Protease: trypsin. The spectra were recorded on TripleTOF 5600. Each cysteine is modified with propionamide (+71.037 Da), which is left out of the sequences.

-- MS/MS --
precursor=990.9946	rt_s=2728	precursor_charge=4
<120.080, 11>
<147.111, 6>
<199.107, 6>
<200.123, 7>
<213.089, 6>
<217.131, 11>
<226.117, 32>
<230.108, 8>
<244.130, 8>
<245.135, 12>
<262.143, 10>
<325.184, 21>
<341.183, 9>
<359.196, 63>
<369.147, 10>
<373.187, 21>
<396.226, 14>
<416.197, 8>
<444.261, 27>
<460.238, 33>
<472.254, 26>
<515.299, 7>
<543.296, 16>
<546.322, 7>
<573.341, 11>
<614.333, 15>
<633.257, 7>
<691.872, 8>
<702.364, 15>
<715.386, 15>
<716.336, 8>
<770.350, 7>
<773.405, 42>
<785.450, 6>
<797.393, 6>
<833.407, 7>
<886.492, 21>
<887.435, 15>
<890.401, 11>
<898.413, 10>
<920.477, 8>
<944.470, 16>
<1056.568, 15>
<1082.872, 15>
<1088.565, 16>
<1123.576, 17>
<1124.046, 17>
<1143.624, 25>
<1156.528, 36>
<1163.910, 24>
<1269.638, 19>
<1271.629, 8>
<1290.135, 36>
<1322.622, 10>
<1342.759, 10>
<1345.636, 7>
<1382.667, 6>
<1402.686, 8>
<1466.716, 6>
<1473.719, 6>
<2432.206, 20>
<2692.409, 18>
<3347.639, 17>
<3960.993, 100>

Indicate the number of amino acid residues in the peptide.
Length: 37 residues.

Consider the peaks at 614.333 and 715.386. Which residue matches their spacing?
A residue mass of 101.048, that of threonine (T), matches the observed gap of 101.053.

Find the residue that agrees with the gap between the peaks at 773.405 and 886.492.
Observed 113.087, residue mass 113.084, matched to leucine or isoleucine (L/I).

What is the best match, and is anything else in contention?
FPQVAATGDGPDIIFWAHDRFGGYAQSGLLAEITPDK
Assignment confidence: 98%

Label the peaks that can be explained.
120.080: imm(F) | 147.111: y(1) | 199.107: int(TP) | 213.089: int(PD) | 217.131: a(2) | 226.117: int(PQ) | 244.130: y(2)-H2O | 262.143: y(2) | 341.183: y(3)-H2O | 359.196: y(3) | 373.187: b(3) | 396.226: int(PQVA) | 444.261: a(4) | 460.238: y(4) | 472.254: b(4) | 515.299: a(5) | 543.296: b(5) | 614.333: b(6) | 702.364: y(6) | 715.386: b(7) | 773.405: y(7) | 886.492: y(8) | 887.435: b(9) | 1082.872: y(30)^3 | 1123.576: y(21)^2 | 1143.624: y(11) | 1156.528: b(12) | 1163.910: y(33)^3 | 1290.135: y(23)^2 | 1345.636: b(25)^2 | 2432.206: y(22) | 3347.639: y(31)

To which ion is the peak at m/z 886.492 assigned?
Ion: y(8). m/z: 886.492. Corresponds to the last 8 residues (LAEITPDK), charge 1+.